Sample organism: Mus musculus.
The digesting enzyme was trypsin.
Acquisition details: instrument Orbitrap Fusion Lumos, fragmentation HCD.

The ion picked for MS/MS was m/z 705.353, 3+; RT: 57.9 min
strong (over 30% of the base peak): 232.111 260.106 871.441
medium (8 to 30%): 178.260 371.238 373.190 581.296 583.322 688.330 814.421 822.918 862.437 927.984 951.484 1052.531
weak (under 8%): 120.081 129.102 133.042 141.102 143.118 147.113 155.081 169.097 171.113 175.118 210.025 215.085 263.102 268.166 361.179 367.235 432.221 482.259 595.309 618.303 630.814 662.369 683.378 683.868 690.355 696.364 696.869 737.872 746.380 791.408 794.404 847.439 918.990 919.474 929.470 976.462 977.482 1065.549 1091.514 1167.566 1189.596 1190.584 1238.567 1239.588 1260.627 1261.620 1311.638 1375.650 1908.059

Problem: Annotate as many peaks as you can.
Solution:
y1 +R: 175.118
y3 +GE: 361.179
y4 +A: 432.221
y5 +W: 618.303
y7 +PV: 814.421
y8 +H: 951.484
y9 +T: 1052.531
y10 +H: 1189.596
y11 +A: 1260.627
y11^2: 630.814
y12 +D: 1375.650
y12^2: 688.330
y13^2 +V: 737.872
y14^2 +L: 794.404
y15^2 +G: 822.918
y16^2 +P: 871.441
y16^3: 581.296
y17^2 +L: 927.984
b2 +C[+57.0215]V: 260.106
b3 +L: 373.190
y16-H2O^2: 862.437
y17-H2O^2: 918.990
y17-NH3^2: 919.474
b13-H2O^2: 690.355
a1: 133.042
a2: 232.111
int. PG: 155.081
int. LPG: 268.166
int. VLPG: 367.235
int. PGLVD: 482.259
y11 13C: 1261.620

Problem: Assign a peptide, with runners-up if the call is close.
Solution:
#1 C[+57.0215]VLPGLVDAHTHPVWAGER, probability 90%
Likely co-fragmented peptide: AVFDETYPDPVR (2+, m/z 704.84): b2 171.113, y3 371.238, y5 583.322, y6 746.380, y10 1238.567